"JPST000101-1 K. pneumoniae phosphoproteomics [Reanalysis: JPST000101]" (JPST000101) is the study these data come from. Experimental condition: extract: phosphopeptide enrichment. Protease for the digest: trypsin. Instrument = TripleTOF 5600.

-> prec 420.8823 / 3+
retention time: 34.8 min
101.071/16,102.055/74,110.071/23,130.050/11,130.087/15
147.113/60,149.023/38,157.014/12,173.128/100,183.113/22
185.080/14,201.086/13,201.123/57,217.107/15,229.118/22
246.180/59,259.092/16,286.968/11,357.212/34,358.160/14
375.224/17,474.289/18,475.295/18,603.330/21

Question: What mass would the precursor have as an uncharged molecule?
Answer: 1259.625 Da, obtained as 3 × (m/z − 1.00728).

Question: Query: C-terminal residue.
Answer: K, lysine.

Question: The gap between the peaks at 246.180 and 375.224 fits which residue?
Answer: The step is 129.044; glutamate (E) has residue mass 129.043 and matches it.

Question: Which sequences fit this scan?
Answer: SLEEAGAEVEVK [confident]

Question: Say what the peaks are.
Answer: a2+ (173.128) | immonium E (102.055) | y1+ (147.113) | y2+ (246.180) | b2+ (201.123) | y3-H2O+ (357.212) | b2-H2O+ (183.113) | EV internal (229.118) | y5+ (603.330) | y4+ (474.289) | y3+ (375.224) | EE internal (259.092) | y1-NH3+ (130.087) | EVE internal (358.160) | EA internal (201.086)

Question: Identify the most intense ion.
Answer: m/z 173.128 is due to a2+, that is, the first 2 residues (SL), charge 1+, minus CO.

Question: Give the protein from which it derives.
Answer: Large ribosomal subunit protein bL12 (rplL, A6TGN9), residues 110 to 121.

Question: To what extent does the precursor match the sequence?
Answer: The theoretical value, m/z 420.8821, yields a relative error of +0.4 ppm.